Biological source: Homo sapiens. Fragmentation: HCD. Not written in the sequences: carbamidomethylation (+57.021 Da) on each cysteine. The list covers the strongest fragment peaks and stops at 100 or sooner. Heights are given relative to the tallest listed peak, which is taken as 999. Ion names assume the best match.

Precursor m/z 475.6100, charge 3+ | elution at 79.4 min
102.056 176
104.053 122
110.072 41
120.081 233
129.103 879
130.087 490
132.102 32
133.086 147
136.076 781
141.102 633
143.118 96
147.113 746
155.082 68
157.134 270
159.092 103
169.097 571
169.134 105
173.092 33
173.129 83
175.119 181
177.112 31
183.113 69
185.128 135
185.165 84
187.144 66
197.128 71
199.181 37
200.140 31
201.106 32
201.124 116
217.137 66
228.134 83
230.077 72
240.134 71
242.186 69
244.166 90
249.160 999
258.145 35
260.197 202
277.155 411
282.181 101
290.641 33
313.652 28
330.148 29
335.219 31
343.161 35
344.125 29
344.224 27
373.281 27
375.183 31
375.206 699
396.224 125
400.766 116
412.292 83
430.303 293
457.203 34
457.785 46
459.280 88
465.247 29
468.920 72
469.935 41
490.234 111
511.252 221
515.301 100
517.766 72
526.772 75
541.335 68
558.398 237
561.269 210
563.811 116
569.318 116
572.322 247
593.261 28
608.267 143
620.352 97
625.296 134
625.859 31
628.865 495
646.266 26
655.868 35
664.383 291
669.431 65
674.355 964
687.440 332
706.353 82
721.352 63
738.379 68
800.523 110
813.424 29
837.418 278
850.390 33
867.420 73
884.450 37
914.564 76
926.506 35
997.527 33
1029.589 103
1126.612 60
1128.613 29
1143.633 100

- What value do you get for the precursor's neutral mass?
  1423.808 Da, calculated as (m/z − 1.00728) × 3.

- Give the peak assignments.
  147.11 (y1 +K); 260.20 (y2 +L); 373.28 (y3 +L); 187.14 (y3^2); 430.30 (y4 +G); 558.40 (y5 +K); 687.44 (y6 +E); 344.22 (y6^2); 800.52 (y7 +L); 400.77 (y7^2); 914.56 (y8 +N); 457.79 (y8^2); 1029.59 (y9 +D); 515.30 (y9^2); 1143.63 (y10 +N); 572.32 (y10^2); 628.87 (y11^2 +L); 664.38 (y12^2 +A); 169.10 (b2 +PA); 282.18 (b3 +L); 396.22 (b4 +N); 511.25 (b5 +D); 625.30 (b6 +N); 738.38 (b7 +L); 867.42 (b8 +E); 526.77 (b10^2 +KG); 129.10 (y1-18); 130.09 (y1-17); 242.19 (y2-18); 412.29 (y4-18); 669.43 (y6-18); 335.22 (y6-18^2); 1126.61 (y10-17); 563.81 (y10-17^2); 620.35 (y11-17^2); 655.87 (y12-17^2); 608.27 (b6-17); 721.35 (b7-17); 850.39 (b8-17); 517.77 (b10-18^2); 141.10 (a2); 469.94 (precursor-17^3); 157.13 (int(AL-28)); 185.13 (int(AL)); 200.14 (int(LN-28)); 228.13 (int(LN)); 230.08 (int(ND)); 240.13 (int(EK-18)); 258.15 (int(EK)); 343.16 (int(LND)); 457.20 (int(LNDN)); 102.06 (E immonium)

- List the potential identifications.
  PALNDNLEKGLLK, 0.99

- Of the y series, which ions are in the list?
  y1, y2, y3, y4, y5, y6, y7, y8, y9, y10, y11 and y12.